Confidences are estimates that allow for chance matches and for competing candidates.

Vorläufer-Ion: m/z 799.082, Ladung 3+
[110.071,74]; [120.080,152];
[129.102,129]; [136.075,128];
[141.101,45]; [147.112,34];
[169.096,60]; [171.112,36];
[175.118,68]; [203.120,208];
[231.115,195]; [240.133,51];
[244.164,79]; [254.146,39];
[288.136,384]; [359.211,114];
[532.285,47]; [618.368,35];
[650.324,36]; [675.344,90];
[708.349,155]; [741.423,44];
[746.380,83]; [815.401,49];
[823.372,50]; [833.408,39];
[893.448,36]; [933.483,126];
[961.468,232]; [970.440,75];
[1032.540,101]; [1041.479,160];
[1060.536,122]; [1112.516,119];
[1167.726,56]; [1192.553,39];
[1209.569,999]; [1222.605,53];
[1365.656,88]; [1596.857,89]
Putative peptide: RLEFEASQVLGTMDTVINFPK [fairly high]
Mods: none
Chemical formula: C107H171N27O33S
Explained intensity: 25%
Bond coverage: 8 of 20
Protein: Polyunsaturated fatty acid lipoxygenase ALOX15 (Alox15, P39654)
Species: Mus musculus
Residues whose order the peaks leave open: R1-E5, G11-F19
Annotated peaks: {"imm(F)": 120.080, "y1-H2O": 129.102, "y1": 147.112, "y2": 244.164, "b5": 675.344, "b6": 746.380, "b7-H2O": 815.401, "b7": 833.408, "b8": 961.468, "a9": 1032.540, "b9": 1060.536, "y11": 1222.605}

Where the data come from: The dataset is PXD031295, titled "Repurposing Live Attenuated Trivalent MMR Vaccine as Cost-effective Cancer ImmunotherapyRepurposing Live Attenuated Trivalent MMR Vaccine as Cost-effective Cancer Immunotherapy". The sample is from Mus musculus. Sample conditions: strain: Hepa 1-6 syngeneic tumor; material: tumor tissue, formalin-fixed paraffin-embedded. Digest: trypsin. For these measurements the instrument was Orbitrap Exploris 480.